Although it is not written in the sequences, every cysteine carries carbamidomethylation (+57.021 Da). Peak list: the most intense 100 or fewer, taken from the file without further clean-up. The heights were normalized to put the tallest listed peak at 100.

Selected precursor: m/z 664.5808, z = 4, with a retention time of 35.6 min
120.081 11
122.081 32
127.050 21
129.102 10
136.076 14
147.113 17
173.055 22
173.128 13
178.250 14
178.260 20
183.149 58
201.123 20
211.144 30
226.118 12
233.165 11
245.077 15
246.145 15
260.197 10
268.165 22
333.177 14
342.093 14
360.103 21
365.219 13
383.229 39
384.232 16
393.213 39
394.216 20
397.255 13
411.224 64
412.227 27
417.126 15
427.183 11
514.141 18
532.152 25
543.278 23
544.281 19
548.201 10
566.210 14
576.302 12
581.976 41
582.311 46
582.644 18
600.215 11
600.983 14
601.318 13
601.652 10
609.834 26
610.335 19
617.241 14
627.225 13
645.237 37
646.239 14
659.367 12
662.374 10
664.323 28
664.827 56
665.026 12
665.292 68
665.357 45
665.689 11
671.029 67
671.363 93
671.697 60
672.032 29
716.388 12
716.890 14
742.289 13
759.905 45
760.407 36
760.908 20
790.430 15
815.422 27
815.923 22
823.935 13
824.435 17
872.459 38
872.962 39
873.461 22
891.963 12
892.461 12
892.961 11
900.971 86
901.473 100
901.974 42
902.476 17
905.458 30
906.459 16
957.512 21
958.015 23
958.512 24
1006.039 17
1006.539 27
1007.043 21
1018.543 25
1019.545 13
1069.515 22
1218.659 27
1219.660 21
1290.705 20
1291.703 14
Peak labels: 147.113 = y1 +K | 260.197 = y2 +L | 397.255 = y3 +H | 662.374 = y5 +HQ | 790.430 = y6 +Q | 905.458 = y7 +D | 1018.543 = y8 +L | 1218.659 = y10 +SL | 609.834 = y10++ | 659.367 = y11++ +V | 716.388 = y12++ +N | 759.905 = y13++ +S | 823.935 = y14++ +Q | 872.459 = y15++ +P | 581.976 = y15+++ | 900.971 = y16++ +G | 600.983 = y16+++ | 957.512 = y17++ +L | 1006.039 = y18++ +P | 671.029 = y18+++ | 173.055 = b2 +GD | 417.126 = b4 +ED | 532.152 = b5 +D | 645.237 = b6 +I | 742.289 = b7 +P | 129.102 = y1-H2O | 815.422 = y14-NH3++ | 891.963 = y16-H2O++ | 514.141 = b5-H2O | 627.225 = b6-H2O | 617.241 = a6 | 173.128 = int(SL-CO) | 183.149 = int(IP-CO) | 201.123 = int(SL) | 211.144 = int(IP) | 226.118 = int(PQ) | 245.077 = int(DE) | 268.165 = int(PLG) | 342.093 = int(DED-H2O) | 360.103 = int(DED) | 365.219 = int(PLGP) | 582.311 = y15+++ iso1 | 582.644 = y15+++ iso2 | 601.318 = y16+++ iso1 | 601.652 = y16+++ iso2 | 610.335 = y10++ iso1 | 646.239 = b6 iso1 | 671.363 = y18+++ iso1 | 671.697 = y18+++ iso2 | 672.032 = y18+++ iso3 | 716.890 = y12++ iso1 | 760.407 = y13++ iso1 | 760.908 = y13++ iso2 | 815.923 = y14-NH3++ iso1 | 824.435 = y14++ iso1 | 872.962 = y15++ iso1 | 873.461 = y15++ iso2 | 892.461 = y16-H2O++ iso1 | 892.961 = y16-H2O++ iso2 | 901.473 = y16++ iso1 | 901.974 = y16++ iso2 | 902.476 = y16++ iso3 | 906.459 = y7 iso1 | 958.015 = y17++ iso1 | 958.512 = y17++ iso2 | 1006.539 = y18++ iso1 | 1007.043 = y18++ iso2 | 1019.545 = y8 iso1 | 1219.660 = y10 iso1
Plausible peptides: {"GDEDDIPLGPQSNVSLLDQHQHLK": "99%"}
PTMs: none
Intensity explained: 71%
Cleavages seen: 19 of 23
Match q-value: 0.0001
Protein: Probable ATP-dependent RNA helicase DDX41 (DDX41, Q9UJV9)
Precursor neutral mass: 2654.294 Da
Order taken from the database: G1-D2, E3-D4, S15-L16, H20-Q21

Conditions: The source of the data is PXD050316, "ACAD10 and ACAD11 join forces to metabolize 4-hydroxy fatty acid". Source species: Homo sapiens. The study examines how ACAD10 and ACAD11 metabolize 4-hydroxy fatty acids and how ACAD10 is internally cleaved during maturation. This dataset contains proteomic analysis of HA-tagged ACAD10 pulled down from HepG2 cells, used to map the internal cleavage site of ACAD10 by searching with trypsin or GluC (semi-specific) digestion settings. Sample conditions: material: cell lysate affinity pull-down; extract: anti-HA pull-down. Proteins were digested with trypsin. Measured on Orbitrap Fusion Lumos (HCD).